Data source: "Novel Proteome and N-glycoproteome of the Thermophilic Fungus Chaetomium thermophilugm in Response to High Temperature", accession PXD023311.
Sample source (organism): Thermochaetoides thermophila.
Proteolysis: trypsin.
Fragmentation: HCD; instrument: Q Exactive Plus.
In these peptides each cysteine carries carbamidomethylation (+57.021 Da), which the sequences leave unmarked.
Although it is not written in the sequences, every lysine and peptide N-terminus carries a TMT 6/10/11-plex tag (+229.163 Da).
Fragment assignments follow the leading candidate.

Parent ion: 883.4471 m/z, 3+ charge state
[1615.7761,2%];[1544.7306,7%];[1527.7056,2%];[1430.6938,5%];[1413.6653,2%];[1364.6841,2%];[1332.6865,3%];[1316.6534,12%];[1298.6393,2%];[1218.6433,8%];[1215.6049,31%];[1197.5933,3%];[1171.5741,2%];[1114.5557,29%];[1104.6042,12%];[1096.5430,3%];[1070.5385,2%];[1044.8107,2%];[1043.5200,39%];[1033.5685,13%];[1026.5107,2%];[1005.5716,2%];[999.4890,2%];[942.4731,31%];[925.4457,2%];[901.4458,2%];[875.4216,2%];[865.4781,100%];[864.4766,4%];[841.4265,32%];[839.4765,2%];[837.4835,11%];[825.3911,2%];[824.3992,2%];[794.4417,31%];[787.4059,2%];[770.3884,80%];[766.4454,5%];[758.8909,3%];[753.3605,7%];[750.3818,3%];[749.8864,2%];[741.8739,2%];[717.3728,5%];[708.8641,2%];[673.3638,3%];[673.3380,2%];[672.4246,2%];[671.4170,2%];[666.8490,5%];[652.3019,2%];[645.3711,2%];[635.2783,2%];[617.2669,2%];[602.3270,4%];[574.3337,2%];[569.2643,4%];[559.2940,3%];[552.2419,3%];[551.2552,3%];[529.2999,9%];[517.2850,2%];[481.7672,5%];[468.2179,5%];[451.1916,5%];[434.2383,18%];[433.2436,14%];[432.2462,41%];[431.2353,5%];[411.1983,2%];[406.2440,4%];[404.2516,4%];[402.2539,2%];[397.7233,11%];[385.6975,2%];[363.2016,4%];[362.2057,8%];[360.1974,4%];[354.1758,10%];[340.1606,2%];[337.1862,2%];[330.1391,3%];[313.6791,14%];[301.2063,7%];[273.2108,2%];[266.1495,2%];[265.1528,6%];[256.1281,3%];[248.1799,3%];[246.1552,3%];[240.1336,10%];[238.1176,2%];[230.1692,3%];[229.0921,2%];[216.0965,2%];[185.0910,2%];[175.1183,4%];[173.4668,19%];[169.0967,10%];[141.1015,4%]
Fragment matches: 141.1015 (PA-CO internal), 169.0967 (PA internal), 175.1183 (y1), 216.0965 (NT internal), 229.0921 (NN internal), 230.1692 (tag ion), 240.1336 (PAA internal), 246.1552 (y2), 266.1495 (PPA internal), 273.2108 (a1), 301.2063 (b1), 330.1391 (NNT internal), 337.1862 (PPAA internal), 340.1606 (PNQ internal), 354.1758 (PAAN internal), 360.1974 (y3), 363.2016 (PPPA internal), 385.6975 (y7^2+), 404.2516 (a2), 411.1983 (APNQ internal), 431.2353 (y4), 432.2462 (b2), 434.2383 (PPPAA internal), 468.2179 (PAANN internal), 529.2999 (b3), 559.2940 (y5), 569.2643 (PAANNT internal), 673.3380 (y6), 753.3605 (y7-NH3), 766.4454 (a6), 770.3884 (y7), 794.4417 (b6), 824.3992 (y8-NH3), 837.4835 (a7), 841.4265 (y8), 865.4781 (b7), 925.4457 (y9-NH3), 942.4731 (y9), 1005.5716 (a9), 1033.5685 (b9), 1043.5200 (y10), 1096.5430 (y11-H2O), 1104.6042 (b10), 1114.5557 (y11), 1197.5933 (y12-H2O), 1215.6049 (y12), 1218.6433 (b11), 1298.6393 (y13-H2O), 1316.6534 (y13), 1332.6865 (b12), 1413.6653 (y14-NH3), 1430.6938 (y14), 1527.7056 (y15-NH3), 1544.7306 (y15), 1615.7761 (y16)
Assignment: AMPPPAAPAANNTTATTAPNQANAR (very high)
Modified residues: only the fixed ones
Formula: C108[13C]4H183N34[15N]O37S
Precursor error: -5.5 ppm
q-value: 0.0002
Source protein: LisH domain-containing protein (CTHT_0047260, G0S9V0)
Residues: 627-651